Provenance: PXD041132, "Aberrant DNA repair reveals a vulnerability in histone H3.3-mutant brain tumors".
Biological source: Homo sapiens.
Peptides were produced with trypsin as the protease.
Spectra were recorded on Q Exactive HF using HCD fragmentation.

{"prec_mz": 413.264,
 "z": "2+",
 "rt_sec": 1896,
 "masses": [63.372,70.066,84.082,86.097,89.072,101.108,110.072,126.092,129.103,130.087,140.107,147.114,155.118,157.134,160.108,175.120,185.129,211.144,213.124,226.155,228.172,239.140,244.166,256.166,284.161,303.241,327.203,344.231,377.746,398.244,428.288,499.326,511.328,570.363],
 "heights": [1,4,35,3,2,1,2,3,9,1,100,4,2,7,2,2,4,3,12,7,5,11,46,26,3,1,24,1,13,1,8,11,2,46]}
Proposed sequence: AK[+56.0262]AAK[+56.0262]PK (90%)
Mods: propionylation on K2 and propionylation on K5; Theoretical neutral mass: 824.5120 Da; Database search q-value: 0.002; Species: Homo sapiens; Order taken from the database: none
Annotation: [(147.114, "y1 +K"), (244.166, "y2 +P"), (428.288, "y3 +K[+56.0262]"), (499.326, "y4 +A"), (570.363, "y5 +A"), (377.746, "y6^2+ +K[+56.0262]"), (256.166, "b2 +AK[+56.0262]"), (327.203, "b3 +A"), (398.244, "b4 +A"), (129.103, "y1-H2O"), (130.087, "y1-NH3"), (226.155, "y2-H2O"), (239.140, "b2-NH3"), (228.172, "a2"), (511.328, "K[+56.0262]AAK[+56.0262] internal"), (70.066, "imm P"), (84.082, "imm K-NH3"), (101.108, "imm K")]